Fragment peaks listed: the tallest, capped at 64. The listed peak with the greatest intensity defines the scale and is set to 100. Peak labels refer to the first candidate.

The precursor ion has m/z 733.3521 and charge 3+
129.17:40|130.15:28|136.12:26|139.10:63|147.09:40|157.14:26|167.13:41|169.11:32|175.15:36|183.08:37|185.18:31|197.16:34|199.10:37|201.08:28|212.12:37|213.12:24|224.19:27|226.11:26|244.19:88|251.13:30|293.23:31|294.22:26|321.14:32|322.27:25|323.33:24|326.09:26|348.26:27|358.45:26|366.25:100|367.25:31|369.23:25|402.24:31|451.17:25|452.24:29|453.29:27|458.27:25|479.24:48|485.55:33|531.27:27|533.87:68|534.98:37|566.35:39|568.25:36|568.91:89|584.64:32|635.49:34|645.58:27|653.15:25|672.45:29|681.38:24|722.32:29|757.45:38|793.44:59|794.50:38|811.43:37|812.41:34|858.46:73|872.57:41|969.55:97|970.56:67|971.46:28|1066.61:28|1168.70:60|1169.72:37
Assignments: 147.09: y1 +K, 244.19: y2 +P, 402.24: y4 +SA, 531.27: y5 +E, 757.45: y7 +LL, 872.57: y8 +D, 969.55: y9 +P, 1066.61: y10 +P, 533.87: y10++, 366.25: b3 +LDH, 479.24: b4 +L, 566.35: b5 +S, 811.43: b8 +SSA, 129.17: y1-H2O, 226.11: y2-H2O, 348.26: b3-H2O, 722.32: b7-H2O, 793.44: b8-H2O, 672.45: b14-H3PO4++, 201.08: a2, 645.58: y13-H3PO4++ or y12++, 367.25: b3 isotope, 794.50: b8-H2O isotope, 970.56: y9 isotope
Top candidate: LDHLSSSAPGS[+79.9663]PPDLLESAPK
Reliability: fairly high
Close rivals: none
Mods: phosphorylation on S11; Bonds covered: 12 of 20; Organism: Mus musculus; Observed mass: 2197.034 Da

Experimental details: Material from Mus musculus was analysed. MS used: Orbitrap Fusion Lumos. Fragments were measured at unit resolution, so match them within 0.5 m/z.